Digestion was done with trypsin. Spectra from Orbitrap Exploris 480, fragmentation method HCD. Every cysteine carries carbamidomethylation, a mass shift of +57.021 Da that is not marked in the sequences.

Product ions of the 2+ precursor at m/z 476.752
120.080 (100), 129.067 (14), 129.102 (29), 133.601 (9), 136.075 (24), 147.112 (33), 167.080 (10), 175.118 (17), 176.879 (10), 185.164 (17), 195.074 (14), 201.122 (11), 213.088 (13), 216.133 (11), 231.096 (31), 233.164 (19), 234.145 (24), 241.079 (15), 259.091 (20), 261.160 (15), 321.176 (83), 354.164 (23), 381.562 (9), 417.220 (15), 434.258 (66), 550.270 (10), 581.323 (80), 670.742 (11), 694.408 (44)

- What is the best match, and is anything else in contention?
  EELFLSSK
Certainty: very high

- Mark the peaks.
  120.080 -> imm(F), 129.102 -> y1-18, 147.112 -> y1, 201.122 -> internal LS, 216.133 -> y2-18, 231.096 -> a2, 233.164 -> internal LF-28, 234.145 -> y2, 241.079 -> b2-18, 259.091 -> b2, 261.160 -> internal LF, 321.176 -> y3, 354.164 -> b3-18, 434.258 -> y4, 581.323 -> y5, 694.408 -> y6

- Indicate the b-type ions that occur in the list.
  b2.

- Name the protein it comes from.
  NADP-dependent oxidoreductase domain-containing protein (CELE_Y39G8B.2, Q9U2J5), residues 73 to 80.

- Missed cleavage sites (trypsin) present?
  It has none.